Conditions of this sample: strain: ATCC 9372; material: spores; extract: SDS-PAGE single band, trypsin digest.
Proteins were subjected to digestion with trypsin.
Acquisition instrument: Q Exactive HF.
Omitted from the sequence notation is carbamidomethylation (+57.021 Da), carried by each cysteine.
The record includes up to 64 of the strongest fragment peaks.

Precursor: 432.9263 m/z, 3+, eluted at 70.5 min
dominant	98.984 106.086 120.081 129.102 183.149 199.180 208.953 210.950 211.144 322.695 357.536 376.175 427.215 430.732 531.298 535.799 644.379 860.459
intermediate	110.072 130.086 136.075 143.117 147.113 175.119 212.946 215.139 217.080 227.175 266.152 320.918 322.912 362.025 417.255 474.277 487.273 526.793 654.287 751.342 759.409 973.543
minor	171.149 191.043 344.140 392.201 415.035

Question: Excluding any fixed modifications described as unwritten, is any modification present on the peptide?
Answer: None to report.

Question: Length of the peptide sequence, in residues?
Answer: The peptide is 13 residues long.

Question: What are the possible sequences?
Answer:
  LLPLTDLGGGGKR, 99%

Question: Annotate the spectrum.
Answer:
| m/z | ion |
|---|---|
| 175.119 | y1 |
| 199.180 | a2 |
| 227.175 | b2 |
| 266.152 | y6²⁺ |
| 322.695 | y7²⁺ |
| 357.536 | y11³⁺ |
| 417.255 | y4 |
| 427.215 | int PLTD |
| 430.732 | y9²⁺ |
| 474.277 | y5 |
| 487.273 | y10²⁺ |
| 526.793 | y11-H2O²⁺ |
| 531.298 | y6 |
| 535.799 | y11²⁺ |
| 644.379 | y7 |
| 759.409 | y8 |
| 860.459 | y9 |
| 973.543 | y10 |